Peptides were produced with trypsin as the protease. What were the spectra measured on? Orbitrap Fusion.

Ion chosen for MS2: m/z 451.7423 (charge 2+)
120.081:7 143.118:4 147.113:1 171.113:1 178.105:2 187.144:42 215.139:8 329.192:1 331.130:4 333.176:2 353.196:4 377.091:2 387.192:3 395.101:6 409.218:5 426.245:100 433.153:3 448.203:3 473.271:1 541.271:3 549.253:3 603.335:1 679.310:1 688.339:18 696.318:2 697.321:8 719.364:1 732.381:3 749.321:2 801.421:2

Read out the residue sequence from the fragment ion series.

Precursor at m/z 451.7423 and 2+, hence neutral mass 901.470 Da.

y series, read from the C-terminus, beginning at water plus a proton (19.018):
y? 329.192: +310.174 = an unread stretch
y? 426.245: +97.053 = P
y? 541.271: +115.026 = D
y? 688.339: +147.068 = F
y? 801.421: +113.082 = L/I
From the last y ion to the intact peptide (MH+): 101.06 = T

So far the sequence reads TLFDP(310.174 Da), with masses in place of the unread parts. L = Leu or Ile.

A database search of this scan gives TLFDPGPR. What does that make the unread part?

GPR accounts for the 310.174 gap (calc. 310.175).
Calculated mass 901.466 Da; observed 901.470 Da.

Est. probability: 99%
Labelled peaks: {"F immonium": 120.081, "a2": 187.144, "b2": 215.139, "y3": 329.192, "y4-NH3": 409.218, "y4": 426.245, "y5": 541.271, "y6": 688.339, "y7": 801.421}